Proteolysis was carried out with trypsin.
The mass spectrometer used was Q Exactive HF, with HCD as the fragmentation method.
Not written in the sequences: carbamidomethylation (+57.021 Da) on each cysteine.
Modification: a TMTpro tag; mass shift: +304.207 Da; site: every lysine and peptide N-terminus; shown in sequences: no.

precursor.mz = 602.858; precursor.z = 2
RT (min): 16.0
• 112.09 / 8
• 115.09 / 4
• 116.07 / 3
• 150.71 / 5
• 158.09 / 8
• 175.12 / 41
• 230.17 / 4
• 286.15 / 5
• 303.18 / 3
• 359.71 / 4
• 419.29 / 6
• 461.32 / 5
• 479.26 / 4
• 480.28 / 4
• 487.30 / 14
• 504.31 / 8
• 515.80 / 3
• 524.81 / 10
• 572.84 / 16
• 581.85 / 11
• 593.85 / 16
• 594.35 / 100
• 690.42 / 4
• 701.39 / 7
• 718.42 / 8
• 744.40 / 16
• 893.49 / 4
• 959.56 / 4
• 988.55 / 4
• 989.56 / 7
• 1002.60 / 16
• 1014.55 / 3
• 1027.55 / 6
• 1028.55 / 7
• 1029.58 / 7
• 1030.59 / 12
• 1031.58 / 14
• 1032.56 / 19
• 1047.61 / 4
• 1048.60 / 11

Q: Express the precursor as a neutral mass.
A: First m/z − 1.00728, then × 2: 1203.701 Da.

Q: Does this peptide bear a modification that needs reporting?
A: No.

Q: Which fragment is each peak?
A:
175.12: y1
303.18: y3
487.30: y5
744.40: y8
461.32: b1
718.42: b4
359.71: b4^2+
959.56: b7
480.28: b7^2+
1030.59: b8
515.80: b8^2+
158.09: y1-17
286.15: y3-17
701.39: b4-17
690.42: a4
1002.60: a8
593.85: prec-18^2+
594.35: prec-17^2+
112.09: R-17 immonium

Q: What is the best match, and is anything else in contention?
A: {"RGAEIAGAR": "almost certain"}

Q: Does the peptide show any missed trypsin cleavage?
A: 1; cleavage was missed after R1.

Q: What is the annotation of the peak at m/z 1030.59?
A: The ion at m/z 1030.59 is b8, corresponding to the first 8 residues (RGAEIAGA), charge 1+.

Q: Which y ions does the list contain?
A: y1, y3, y5 and y8.

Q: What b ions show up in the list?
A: b1, b4, b7 and b8.